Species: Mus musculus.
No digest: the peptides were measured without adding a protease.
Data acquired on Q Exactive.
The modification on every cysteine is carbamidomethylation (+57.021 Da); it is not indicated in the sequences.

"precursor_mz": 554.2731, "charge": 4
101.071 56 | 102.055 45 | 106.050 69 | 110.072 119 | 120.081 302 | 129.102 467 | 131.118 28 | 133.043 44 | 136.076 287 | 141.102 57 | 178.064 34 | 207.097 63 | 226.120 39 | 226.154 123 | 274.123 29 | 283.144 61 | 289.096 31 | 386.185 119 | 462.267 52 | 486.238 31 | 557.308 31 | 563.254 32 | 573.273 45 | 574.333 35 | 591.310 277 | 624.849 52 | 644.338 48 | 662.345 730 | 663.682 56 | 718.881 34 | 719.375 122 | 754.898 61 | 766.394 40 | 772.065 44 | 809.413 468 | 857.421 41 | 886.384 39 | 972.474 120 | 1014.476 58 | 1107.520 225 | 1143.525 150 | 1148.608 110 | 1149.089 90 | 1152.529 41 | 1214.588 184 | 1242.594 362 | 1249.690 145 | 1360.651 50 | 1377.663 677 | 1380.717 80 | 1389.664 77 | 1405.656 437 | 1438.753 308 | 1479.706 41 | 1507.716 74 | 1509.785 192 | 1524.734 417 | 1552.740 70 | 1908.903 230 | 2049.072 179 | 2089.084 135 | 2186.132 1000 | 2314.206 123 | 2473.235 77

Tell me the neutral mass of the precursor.
Take the m/z, subtract 1.00728, multiply what remains by 4, and you get 2213.063 Da.

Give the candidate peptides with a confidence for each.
{"PKCPKCDKEVYFAERVTS": "fairly high, 95%"}

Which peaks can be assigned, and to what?
102.055 [imm. E], 106.050 [y1], 120.081 [imm. F], 133.043 [imm. C(cam)], 136.076 [imm. Y], 207.097 [y2], 226.154 [b2], 386.185 [b3], 462.267 [y4], 591.310 [y5], 644.338 [y6-H2O], 662.345 [y6], 809.413 [y7], 857.421 [y14-H2O++], 886.384 [b7], 972.474 [y8], 1014.476 [b8], 1143.525 [b9], 1242.594 [b10], 1377.663 [a11], 1405.656 [b11], 1908.903 [b15]

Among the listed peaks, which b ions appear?
b2, b3, b7, b8, b9, b10, b11 and b15.

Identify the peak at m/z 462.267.
The ion y4 accounts for m/z 462.267: the last 4 residues (RVTS), charge 1+.

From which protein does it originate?
Cysteine-rich protein 1 (Crip1, P63254), residues 2 to 19.

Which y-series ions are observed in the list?
y1, y2, y4, y5, y6, y7 and y8.